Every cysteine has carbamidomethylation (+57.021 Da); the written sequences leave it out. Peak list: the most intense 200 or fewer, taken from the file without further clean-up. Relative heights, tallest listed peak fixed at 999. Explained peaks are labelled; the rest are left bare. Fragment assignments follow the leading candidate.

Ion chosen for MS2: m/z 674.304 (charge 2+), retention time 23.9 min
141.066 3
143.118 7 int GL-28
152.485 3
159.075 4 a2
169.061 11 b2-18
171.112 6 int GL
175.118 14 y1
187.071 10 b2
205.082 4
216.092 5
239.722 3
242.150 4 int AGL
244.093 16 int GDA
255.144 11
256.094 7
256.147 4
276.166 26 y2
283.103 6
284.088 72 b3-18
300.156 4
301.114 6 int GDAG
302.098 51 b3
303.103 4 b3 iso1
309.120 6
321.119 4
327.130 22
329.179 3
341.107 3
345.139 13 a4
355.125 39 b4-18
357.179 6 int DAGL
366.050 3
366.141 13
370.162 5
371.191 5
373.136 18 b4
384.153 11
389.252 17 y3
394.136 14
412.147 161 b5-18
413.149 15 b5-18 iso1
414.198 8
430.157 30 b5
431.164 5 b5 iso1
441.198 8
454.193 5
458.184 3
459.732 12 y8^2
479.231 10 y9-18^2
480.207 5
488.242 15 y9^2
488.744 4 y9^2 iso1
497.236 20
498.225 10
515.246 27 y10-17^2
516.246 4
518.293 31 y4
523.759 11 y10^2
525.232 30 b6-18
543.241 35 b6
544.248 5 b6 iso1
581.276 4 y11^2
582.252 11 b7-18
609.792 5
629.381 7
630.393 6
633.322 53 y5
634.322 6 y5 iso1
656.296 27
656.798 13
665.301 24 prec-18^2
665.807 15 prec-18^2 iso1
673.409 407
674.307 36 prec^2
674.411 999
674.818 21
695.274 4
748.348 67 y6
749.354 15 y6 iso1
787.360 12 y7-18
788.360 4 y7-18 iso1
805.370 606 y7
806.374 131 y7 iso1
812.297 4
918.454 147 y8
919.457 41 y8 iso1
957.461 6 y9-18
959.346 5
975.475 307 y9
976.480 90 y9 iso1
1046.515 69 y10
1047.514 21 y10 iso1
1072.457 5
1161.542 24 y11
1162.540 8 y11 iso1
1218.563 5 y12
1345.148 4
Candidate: EGDAGLGDDEITR
Probability: 99%
Mods: none
Elemental formula: C53H86N16O25
Calculated mass: 1346.5950 Da
Intensity explained: 59%
Backbone bonds with an ion: 12 of 12
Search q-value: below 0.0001
Protein match: Thioredoxin (trxA1, A0A0D8FWZ9)
Position in protein: 180-192
Species: Ferrimicrobium acidiphilum
Measured neutral mass: 1346.593 Da
Residues whose order the peaks leave open: none

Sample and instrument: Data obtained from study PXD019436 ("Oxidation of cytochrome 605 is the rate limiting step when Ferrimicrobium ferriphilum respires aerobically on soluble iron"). The sample was taken from Ferrimicrobium acidiphilum DSM 19497. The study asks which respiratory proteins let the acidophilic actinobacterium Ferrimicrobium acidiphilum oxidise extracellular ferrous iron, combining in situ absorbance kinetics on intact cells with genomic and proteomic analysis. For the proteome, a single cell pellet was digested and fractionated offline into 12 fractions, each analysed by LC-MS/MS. Sample details: strain: DSM 19497; material: cells. Proteins were subjected to digestion with trypsin. Instrument and fragmentation method: Orbitrap Fusion, HCD.